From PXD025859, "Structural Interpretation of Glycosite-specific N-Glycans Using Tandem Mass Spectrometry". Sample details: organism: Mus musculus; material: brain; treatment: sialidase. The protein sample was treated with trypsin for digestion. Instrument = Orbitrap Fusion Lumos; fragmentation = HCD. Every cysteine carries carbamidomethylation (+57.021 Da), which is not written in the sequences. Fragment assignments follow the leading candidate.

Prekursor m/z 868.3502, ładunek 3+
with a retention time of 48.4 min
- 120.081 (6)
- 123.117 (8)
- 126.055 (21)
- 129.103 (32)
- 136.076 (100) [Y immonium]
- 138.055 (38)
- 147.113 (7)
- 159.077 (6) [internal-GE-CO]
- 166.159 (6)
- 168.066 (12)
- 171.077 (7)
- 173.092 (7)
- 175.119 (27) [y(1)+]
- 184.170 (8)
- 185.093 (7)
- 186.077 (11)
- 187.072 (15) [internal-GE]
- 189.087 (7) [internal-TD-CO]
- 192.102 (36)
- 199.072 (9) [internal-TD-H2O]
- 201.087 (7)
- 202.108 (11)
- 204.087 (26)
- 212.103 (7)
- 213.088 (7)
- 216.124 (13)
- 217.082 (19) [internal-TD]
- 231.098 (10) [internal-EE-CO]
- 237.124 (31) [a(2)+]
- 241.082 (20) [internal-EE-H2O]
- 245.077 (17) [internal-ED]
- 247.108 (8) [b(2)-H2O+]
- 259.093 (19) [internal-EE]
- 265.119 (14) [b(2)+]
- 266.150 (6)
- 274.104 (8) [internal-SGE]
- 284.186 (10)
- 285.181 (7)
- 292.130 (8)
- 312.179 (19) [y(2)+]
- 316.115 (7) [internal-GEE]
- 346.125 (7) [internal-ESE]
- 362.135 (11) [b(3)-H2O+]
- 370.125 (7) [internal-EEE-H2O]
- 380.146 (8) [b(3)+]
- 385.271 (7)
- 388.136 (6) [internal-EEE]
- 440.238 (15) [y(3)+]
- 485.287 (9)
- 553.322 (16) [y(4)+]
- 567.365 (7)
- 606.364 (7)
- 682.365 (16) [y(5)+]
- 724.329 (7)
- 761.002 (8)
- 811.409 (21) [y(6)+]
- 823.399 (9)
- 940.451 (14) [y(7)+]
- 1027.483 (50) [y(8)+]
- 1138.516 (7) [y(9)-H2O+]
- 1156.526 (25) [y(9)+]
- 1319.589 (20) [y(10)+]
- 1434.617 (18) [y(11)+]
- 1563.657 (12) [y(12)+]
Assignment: YTDQSGEEEEDYESEEQ(deam)LQHR picked at isotope +1
Posterior probability: 50%
Alternatives: YTDQ(deam)SGEEEEDYESEEQ(deam)LQHR, probability 35%
Organism: Mus musculus
Observed mass: 2602.029 Da (M+1 peak)